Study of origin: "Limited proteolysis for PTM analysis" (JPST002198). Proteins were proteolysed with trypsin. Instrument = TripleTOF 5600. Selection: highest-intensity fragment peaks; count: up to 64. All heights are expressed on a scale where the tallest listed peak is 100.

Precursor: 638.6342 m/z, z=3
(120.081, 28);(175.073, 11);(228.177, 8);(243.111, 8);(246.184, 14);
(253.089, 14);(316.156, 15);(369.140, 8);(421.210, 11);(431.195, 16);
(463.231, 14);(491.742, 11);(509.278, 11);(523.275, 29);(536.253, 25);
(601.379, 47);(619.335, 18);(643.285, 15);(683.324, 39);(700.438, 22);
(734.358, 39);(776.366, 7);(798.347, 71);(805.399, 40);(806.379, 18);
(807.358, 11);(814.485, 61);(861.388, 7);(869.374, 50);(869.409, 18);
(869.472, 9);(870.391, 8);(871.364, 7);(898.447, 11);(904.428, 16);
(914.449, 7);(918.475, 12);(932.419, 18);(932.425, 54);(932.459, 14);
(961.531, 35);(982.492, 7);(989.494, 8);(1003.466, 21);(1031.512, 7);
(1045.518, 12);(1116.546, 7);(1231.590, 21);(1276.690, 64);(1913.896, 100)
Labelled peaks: [(120.081, "Imm-F"), (431.195, "b7(2+)"), (491.742, "y8(2+)"), (536.253, "y4"), (643.285, "b5"), (683.324, "y5"), (798.347, "y6"), (861.388, "b7"), (869.374, "y7"), (870.391, "b15(2+)"), (904.428, "a8"), (918.475, "y8-CH4SO"), (932.425, "b8"), (1045.518, "b9"), (1116.546, "b10"), (1231.590, "b11"), (1913.896, "prec")]
Likeliest peptide: FKDHDFAAIADFDM(+15.99)VR
Confidence: confident
Theoretical neutral mass: 1912.8778 Da
Matched intensity: 44%
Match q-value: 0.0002
Protein: Purine nucleoside phosphorylase DeoD-type (deoD, P0ABP9)
Location: 121-136
Taxon: Escherichia coli
Observed mass: 1912.881 Da